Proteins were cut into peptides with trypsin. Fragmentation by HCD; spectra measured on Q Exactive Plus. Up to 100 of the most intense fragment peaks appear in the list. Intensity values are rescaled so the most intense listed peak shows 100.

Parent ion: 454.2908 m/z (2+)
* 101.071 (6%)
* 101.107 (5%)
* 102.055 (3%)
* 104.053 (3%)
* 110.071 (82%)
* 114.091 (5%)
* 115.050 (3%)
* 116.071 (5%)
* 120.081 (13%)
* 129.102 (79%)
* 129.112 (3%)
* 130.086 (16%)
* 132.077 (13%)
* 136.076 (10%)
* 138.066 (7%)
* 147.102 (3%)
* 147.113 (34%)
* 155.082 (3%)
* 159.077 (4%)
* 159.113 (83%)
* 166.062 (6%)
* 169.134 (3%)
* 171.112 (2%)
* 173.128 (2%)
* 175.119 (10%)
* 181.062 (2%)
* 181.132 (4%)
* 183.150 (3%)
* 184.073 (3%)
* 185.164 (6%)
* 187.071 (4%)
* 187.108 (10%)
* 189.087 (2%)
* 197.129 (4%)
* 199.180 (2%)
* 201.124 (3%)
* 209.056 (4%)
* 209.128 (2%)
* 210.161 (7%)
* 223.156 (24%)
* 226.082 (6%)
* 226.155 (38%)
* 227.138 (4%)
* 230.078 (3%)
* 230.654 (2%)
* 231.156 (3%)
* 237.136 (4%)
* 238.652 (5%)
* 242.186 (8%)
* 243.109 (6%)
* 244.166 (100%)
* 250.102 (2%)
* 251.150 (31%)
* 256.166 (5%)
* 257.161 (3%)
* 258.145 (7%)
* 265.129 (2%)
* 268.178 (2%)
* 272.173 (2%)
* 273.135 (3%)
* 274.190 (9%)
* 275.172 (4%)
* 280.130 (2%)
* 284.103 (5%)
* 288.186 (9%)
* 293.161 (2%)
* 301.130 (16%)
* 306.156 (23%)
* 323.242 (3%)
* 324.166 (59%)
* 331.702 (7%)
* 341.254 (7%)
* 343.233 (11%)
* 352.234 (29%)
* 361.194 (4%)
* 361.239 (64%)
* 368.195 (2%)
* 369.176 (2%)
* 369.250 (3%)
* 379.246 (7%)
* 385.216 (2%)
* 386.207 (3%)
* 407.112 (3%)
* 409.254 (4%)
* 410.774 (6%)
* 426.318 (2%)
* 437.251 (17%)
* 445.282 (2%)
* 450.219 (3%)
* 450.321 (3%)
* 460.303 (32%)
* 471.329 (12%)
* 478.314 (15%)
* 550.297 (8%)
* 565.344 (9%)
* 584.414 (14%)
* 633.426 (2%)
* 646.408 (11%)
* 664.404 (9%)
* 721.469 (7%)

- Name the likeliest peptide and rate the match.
  SVHIKVPK
Assignment confidence: 99%

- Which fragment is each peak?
  y1	147.113
y2	244.166
y3	343.233
y4	471.329
y5	584.414
y6	721.469
y6(2+)	361.239
y7(2+)	410.774
b2	187.108
b3	324.166
b4	437.251
b5	565.344
y1-H2O	129.102
y1-NH3	130.086
y2-H2O	226.155
y2-NH3	227.138
b3-H2O	306.156
b6-H2O	646.408
a2	159.113
a4	409.254
precursor-H2O(2+)	445.282
internal-VP-CO	169.134
internal-VP	197.129
internal-HI-CO	223.156
internal-VH	237.136
internal-IK	242.186
internal-HI	251.150
internal-IKV	341.254
internal-HIK	379.246
internal-VHIK	478.314
Imm-K	101.107
Imm-H	110.071